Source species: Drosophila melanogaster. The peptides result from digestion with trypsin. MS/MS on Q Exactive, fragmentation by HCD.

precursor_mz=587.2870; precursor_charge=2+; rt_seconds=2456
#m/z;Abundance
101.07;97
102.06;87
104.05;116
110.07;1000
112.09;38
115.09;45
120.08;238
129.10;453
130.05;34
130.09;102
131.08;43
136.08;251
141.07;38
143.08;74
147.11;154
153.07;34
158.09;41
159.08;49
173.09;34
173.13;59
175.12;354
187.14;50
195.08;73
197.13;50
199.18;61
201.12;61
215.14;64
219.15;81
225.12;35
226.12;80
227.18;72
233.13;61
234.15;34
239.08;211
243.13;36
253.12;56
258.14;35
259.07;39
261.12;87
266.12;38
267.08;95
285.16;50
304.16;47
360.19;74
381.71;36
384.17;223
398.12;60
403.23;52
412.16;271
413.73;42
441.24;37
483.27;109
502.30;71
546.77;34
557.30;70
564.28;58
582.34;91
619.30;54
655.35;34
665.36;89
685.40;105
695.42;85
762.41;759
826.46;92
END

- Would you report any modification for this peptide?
  Yes, this peptide has cyclisation to pyroglutamate on the N-terminus.

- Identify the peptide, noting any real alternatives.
  1) (-17.03)-QYHPYVVER - very high

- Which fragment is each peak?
  101.07  imm Q
102.06  imm E
110.07  imm H
112.09  imm R-NH3
136.08  imm Y
158.09  y1-NH3
175.12  y1
233.13  int PY-CO
261.12  int PY
304.16  y2
360.19  int PYV
381.71  y6++
384.17  a3
403.23  y3
412.16  b3
441.24  y7-H2O++
502.30  y4
665.36  y5
762.41  y6

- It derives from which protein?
  Phosphatidylinositol 5-phosphate 4-kinase, isoform A (PIP4K, Q8SXX1), residues 159 to 167.

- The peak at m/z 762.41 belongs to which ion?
  At m/z 762.41 the ion is y6, which denotes the last 6 residues (PYVVER), charge 1+.

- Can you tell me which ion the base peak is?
  The signal at m/z 110.07 is annotated imm H: the immonium ion of histidine.